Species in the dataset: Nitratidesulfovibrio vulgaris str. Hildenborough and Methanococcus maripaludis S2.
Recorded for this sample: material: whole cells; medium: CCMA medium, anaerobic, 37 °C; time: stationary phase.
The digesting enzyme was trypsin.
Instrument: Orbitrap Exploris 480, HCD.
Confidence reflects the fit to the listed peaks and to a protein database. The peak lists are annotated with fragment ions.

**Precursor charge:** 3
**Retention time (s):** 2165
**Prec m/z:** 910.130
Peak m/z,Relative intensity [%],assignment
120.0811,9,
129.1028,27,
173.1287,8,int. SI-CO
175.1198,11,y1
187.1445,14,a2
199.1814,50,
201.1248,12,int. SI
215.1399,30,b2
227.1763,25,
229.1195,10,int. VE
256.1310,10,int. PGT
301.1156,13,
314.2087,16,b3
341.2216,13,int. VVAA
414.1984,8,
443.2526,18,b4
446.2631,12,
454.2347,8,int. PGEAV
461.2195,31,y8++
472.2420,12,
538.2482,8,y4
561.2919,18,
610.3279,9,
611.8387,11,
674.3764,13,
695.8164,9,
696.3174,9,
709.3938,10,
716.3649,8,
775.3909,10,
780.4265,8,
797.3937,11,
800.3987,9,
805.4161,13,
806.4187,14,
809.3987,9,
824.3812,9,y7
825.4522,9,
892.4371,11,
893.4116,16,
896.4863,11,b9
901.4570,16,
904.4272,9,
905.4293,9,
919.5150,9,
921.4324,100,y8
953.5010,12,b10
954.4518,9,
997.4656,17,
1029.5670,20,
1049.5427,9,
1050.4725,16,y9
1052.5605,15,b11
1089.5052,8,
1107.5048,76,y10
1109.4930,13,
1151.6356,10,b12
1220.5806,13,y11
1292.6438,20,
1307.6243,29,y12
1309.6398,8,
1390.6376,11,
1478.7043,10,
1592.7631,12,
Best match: TLVEPGEAVGVVAAQSIGEPGTQMTMR [0.99]
Modified residues: none
Molecular formula: C115H194N32O40S2
Theoretical neutral mass: 2727.3572 Da
Matched intensity: 47%
Backbone bonds with an ion: 15 of 26
Protein: DNA-directed RNA polymerase subunit Rpo1C (rpo1C, Q6LXI7)
Location: 52-78
Protein's organism: Methanococcus maripaludis
Observed mass: 2727.368 Da
Order not fixed by the main ion series: T1-L2, P5-V9, A13-Q15, G21-Q23, M24-M26